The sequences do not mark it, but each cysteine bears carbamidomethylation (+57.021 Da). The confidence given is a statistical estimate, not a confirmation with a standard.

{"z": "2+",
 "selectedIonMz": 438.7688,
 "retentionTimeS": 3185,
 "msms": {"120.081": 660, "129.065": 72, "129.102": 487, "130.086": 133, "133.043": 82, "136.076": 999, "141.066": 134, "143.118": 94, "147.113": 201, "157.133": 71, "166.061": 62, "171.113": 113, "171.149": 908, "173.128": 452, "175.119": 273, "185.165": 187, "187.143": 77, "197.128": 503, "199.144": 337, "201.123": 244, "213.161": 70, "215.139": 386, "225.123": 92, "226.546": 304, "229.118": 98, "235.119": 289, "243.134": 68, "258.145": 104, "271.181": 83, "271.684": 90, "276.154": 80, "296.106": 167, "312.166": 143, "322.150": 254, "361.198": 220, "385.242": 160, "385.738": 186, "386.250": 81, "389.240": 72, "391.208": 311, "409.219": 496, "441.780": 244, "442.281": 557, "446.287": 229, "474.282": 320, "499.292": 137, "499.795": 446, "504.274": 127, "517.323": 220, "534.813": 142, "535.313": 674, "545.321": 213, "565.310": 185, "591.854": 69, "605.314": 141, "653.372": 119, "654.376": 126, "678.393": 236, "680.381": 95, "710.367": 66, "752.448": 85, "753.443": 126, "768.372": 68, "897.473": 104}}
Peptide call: VVIGVPHGV [0.85]
PTMs: none
Precursor mass error: +0.2 ppm
Explained intensity: 18%
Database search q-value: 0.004
Taxon: Fervidobacterium pennivorans
Neutral mass: 875.523 Da
Specificity: one end was not made by the enzyme
Peak assignments: 171.15 [a2], 199.14 [b2], 312.17 [y3], 391.21 [y4-18], 409.22 [y4], 565.31 [y6], 678.39 [y7]

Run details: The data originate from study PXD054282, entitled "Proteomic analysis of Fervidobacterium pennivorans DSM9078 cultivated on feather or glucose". Biological source: Fervidobacterium pennivorans DSM 9078. Sample details: strain: DSM 9078; genome: CP003260. Protein digestion was performed with trypsin. Acquisition was done on Orbitrap Exploris 480.